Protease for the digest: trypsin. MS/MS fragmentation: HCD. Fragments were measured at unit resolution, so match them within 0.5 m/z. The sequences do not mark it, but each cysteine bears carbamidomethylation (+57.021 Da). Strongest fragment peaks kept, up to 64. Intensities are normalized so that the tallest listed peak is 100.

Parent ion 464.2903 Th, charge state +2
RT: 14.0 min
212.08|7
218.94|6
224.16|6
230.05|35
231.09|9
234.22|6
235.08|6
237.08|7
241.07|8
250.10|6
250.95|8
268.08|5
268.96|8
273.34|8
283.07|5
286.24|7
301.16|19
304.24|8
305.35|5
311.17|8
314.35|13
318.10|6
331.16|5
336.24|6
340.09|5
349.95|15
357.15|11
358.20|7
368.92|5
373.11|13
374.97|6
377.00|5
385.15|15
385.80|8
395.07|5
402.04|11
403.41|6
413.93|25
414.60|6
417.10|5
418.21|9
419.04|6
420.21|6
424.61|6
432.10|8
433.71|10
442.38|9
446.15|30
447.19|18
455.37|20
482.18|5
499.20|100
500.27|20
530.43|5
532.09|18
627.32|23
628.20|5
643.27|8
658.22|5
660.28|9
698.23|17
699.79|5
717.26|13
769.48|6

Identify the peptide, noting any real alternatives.
  TGAAKPVKR | 99%

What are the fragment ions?
402.04 y3
499.20 y4
627.32 y5
314.35 y5^2
698.23 y6
349.95 y6^2
769.48 y7
413.93 y8^2
230.05 b3
301.16 b4
482.18 y4-NH3
212.08 b3-H2O
283.07 b4-H2O
385.15 y3-NH3 or y7^2
455.37 p-H2O^2
500.27 y4 isotope
628.20 y5 isotope

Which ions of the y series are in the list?
y3, y4, y5, y6, y7 and y8.

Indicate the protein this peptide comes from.
Stage II sporulation protein B (spoIIB, P37575), residues 102 to 110.

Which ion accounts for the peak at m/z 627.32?
mz=627.32; ion=y5; description=the last 5 residues (KPVKR), charge 1+

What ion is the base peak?
m/z 499.20 represents y4, namely the last 4 residues (PVKR), charge 1+.